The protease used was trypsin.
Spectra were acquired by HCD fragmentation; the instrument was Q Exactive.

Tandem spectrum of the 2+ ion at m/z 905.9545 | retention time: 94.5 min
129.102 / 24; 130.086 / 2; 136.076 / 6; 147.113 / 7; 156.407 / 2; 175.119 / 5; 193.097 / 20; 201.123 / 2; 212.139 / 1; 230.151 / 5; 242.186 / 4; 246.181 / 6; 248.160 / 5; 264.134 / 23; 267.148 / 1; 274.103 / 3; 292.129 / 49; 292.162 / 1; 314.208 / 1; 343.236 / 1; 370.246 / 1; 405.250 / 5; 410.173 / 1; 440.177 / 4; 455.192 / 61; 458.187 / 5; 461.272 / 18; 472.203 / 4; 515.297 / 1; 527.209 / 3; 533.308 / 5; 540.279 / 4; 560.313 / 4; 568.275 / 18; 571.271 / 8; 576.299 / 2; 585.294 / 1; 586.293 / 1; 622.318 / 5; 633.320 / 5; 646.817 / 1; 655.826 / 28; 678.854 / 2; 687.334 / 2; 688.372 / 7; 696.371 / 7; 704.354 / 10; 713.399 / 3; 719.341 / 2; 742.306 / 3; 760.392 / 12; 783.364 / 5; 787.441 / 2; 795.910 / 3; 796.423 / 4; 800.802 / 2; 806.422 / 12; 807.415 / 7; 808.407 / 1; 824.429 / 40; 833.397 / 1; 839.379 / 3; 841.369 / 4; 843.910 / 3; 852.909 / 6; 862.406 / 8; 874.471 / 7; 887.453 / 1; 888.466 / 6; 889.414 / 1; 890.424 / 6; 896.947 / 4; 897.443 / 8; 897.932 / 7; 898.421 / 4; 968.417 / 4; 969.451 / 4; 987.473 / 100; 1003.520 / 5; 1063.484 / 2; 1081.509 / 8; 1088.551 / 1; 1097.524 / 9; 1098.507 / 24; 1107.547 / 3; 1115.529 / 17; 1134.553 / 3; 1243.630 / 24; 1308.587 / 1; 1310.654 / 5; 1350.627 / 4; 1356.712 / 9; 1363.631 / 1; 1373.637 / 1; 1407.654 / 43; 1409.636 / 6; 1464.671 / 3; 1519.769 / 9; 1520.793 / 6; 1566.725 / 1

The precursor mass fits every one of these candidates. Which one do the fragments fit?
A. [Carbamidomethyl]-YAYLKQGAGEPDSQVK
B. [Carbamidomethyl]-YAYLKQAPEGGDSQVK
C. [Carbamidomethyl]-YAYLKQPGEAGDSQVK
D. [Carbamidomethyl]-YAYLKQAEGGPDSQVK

Option C: [Carbamidomethyl]-YAYLKQPGEAGDSQVK. The b and y ions that match come to 21 for A, 22 for B, 26 for C and 21 for D.

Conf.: 90%
Assignments: 147.11 y1, 246.18 y2, 461.27 y4, 576.30 y5, 633.32 y6, 704.35 y7, 833.40 y8, 890.42 y9, 987.47 y10, 1115.53 y11, 1243.63 y12, 622.32 y12^2, 1356.71 y13, 678.85 y13^2, 1519.77 y14, 760.39 y14^2, 795.91 y15^2, 292.13 b2, 455.19 b3, 568.28 b4, 696.37 b5, 824.43 b6, 1107.55 b9, 1350.63 b12, 719.34 b13^2, 783.36 b14^2, 129.10 y1-18, 130.09 y1-17, 687.33 y7-17, 1097.52 y11-18, 1098.51 y11-17, 806.42 b6-18, 193.10 a1, 264.13 a2, 540.28 a4, 896.95 prec-18^2, 897.44 prec-17^2, 242.19 internal LK, 370.25 internal LKQ, 405.25 internal YLK, 527.21 internal PGEAGD, 533.31 internal YLKQ, 136.08 Y immonium